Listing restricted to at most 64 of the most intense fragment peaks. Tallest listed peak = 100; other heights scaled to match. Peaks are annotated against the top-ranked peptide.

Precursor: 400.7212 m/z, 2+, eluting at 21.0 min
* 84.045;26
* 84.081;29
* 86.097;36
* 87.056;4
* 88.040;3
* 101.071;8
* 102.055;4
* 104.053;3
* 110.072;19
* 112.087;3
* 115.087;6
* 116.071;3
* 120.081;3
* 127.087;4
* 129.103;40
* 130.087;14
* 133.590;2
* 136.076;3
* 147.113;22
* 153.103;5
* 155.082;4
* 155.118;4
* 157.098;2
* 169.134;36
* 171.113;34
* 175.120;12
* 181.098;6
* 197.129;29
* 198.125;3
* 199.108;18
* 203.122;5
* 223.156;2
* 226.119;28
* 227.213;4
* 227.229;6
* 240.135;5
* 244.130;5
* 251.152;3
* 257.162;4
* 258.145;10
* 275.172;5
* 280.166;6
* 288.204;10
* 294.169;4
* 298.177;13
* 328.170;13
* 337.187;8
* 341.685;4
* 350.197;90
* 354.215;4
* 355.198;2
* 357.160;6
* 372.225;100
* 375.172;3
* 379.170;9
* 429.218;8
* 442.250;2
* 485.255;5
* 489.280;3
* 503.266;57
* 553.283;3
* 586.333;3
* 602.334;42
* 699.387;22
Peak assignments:
147.113	y1 +K
275.172	y2 +Q
372.225	y3 +P
503.266	y4 +M
602.334	y5 +V
699.387	y6 +P
350.197	y6 2+
199.108	b2 +TP
298.177	b3 +V
429.218	b4 +M
129.103	y1-H2O
130.087	y1-NH3
257.162	y2-H2O
258.145	y2-NH3
354.215	y3-H2O
355.198	y3-NH3
485.255	y4-H2O
341.685	y6-NH3 2+
181.098	b2-H2O
280.166	b3-H2O
171.113	a2
169.134	int(PV-CO)
197.129	int(PV)
198.125	int(PQ-CO)
226.119	int(PQ)
328.170	int(PVM)
357.160	int(MPQ)
553.283	int(PVMPQ)
84.045	imm(Q-NH3)
84.081	imm(K-NH3)
101.071	imm(Q)
104.053	imm(M)
Likeliest peptide: TPVMPQK
Chance of being right: 99%
Mods: none
Monoisotopic mass: 799.4262 Da
Error: +2.0 ppm
Share of listed intensity explained: 79%
Bonds covered: 6 of 6
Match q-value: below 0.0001
Neutral mass: 799.428 Da
Residues whose order the peaks leave open: none

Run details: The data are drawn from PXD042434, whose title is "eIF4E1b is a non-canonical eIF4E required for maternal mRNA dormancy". The sample is from Danio rerio. Digestion of the proteins employed trypsin. The fragments were produced by HCD.